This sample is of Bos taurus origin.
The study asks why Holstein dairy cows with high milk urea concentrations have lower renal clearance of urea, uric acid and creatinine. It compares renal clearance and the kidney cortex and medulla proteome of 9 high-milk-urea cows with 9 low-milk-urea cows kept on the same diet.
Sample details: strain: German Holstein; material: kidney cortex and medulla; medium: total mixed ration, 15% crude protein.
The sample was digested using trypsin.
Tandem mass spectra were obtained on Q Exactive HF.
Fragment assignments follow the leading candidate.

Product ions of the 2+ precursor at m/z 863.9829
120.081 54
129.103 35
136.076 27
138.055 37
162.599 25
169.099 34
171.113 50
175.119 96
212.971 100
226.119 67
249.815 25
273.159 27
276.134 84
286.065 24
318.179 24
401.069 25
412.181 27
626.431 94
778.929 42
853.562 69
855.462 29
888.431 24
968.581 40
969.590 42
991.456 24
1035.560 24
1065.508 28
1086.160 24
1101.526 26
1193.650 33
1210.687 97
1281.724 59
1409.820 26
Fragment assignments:
- 120.081: imm(F)
- 171.113: b_2
- 175.119: y_1
- 276.134: int(FQ)
- 318.179: b_3
- 626.431: y_5
- 778.929: y_13++
- 853.562: y_7
- 855.462: precursor-NH3++
- 968.581: y_8
- 969.590: y_8 isotope
- 1101.526: b_10
- 1193.650: y_10-NH3
- 1210.687: y_10
- 1281.724: y_11
Suggested sequence: AVFQANQDNLPILKR
Reliability: 99%
Mods: none
Calculated monoisotopic mass: 1725.9526 Da
Explained intensity: 58%
Bond coverage: 8 of 14
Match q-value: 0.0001
Protein match: Sodium/potassium-transporting ATPase subunit alpha-1 (ATP1A1, Q08DA1)
Protein positions: 429-443
Organism: Bos taurus
Precursor neutral mass: 1725.951 Da
Residues whose order the peaks leave open: A1-V2, N6-Q7, N9-L10, P11-K14